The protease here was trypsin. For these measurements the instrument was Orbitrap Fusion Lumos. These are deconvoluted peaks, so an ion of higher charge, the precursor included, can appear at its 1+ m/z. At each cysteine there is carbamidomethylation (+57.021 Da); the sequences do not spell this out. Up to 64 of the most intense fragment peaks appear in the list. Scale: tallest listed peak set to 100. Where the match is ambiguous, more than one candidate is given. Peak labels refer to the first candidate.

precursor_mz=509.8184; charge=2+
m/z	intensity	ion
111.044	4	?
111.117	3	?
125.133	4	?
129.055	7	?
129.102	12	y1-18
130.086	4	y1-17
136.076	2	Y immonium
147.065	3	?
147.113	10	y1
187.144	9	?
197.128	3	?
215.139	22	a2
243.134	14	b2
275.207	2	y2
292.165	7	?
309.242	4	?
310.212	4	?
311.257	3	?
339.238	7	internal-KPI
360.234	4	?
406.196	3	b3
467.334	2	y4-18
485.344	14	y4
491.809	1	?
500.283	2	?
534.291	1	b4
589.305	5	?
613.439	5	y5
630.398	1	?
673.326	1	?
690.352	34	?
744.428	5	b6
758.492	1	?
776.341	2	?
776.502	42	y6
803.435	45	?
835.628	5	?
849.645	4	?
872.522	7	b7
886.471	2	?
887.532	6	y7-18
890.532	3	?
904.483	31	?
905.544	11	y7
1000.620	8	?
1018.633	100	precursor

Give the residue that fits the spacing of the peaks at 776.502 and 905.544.
Delta = 129.042; match: glutamate (E) (residue mass 129.043).

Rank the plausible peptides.
LEYKPIKK 99%

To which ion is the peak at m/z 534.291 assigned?
m/z 534.291 is labelled b4, which refers to the first 4 residues (LEYK), charge 1+.

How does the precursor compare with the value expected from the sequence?
Compared with the calculated m/z (509.8184), the error amounts to 0.0 ppm.

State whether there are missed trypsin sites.
Yes, 1; the enzyme did not cut after K7.